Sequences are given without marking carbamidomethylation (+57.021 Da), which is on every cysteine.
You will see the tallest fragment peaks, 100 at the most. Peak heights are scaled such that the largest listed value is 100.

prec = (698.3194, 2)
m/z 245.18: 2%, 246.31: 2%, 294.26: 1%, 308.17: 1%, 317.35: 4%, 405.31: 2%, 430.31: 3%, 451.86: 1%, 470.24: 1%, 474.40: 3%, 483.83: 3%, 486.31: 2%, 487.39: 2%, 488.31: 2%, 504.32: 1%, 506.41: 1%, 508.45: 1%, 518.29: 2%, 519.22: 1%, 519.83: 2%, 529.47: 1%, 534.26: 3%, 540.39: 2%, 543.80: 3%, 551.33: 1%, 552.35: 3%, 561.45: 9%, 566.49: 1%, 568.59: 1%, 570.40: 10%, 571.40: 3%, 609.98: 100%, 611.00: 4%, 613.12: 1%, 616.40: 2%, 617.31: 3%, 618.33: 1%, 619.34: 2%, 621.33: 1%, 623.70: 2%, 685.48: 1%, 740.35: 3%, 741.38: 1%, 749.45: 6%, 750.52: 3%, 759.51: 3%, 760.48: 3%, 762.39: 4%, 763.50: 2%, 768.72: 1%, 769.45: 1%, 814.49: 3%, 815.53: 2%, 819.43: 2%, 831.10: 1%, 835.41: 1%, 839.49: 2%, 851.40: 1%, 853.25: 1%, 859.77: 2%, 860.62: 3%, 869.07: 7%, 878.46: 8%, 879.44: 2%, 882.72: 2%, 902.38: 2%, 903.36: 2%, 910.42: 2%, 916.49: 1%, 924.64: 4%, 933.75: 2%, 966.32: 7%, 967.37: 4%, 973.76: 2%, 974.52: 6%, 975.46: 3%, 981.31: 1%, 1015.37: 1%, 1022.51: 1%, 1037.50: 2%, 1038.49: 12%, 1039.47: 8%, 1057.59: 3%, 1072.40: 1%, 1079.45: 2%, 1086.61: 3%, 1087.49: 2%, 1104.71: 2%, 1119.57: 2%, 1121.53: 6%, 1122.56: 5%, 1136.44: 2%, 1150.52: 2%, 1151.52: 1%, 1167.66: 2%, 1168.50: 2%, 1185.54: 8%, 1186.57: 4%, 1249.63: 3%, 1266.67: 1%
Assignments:
  1038.49 y9
  878.46 y8
  1185.54 y10
  1039.47 y9 M+1
  966.32 b8
  749.45 y7
  1186.57 y10 M+1
  317.35 y3
  967.37 b8 M+1
  762.39 b6
  1249.63 b11
  617.31 y6-NH3
  750.52 y7 M+1
  430.31 y4
  519.83 y9^2
  763.50 b6 M+1
  246.31 y2
  879.44 y8 M+1
  618.33 y6-NH3 M+1
Call: IPM(ox)CEDGM(ox)IAVK
Estimated confidence: firm, 99%
Runners-up: n/a
Mods: oxidation on M3 and oxidation on M8
Molecular formula: C57H98N14O20S3
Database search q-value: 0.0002
Source protein: Probable transaldolase (tal, Q6MRM6)
Location: 84-95
Organism: Bdellovibrio bacteriovorus
Precursor neutral mass: 1394.624 Da

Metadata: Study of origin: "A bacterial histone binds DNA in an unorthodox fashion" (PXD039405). Recorded for this sample: organism: Bdellovibrio bacteriovorus; material: cells; extract: sucrose gradient top fraction (soluble cytosolic proteins); method: LTQ Orbitrap Velos, CID, 120 min stepped gradient. The peptides result from digestion with trypsin. Fragmentation was done with CID. Low-resolution MS/MS; allow 0.5 m/z on fragment masses.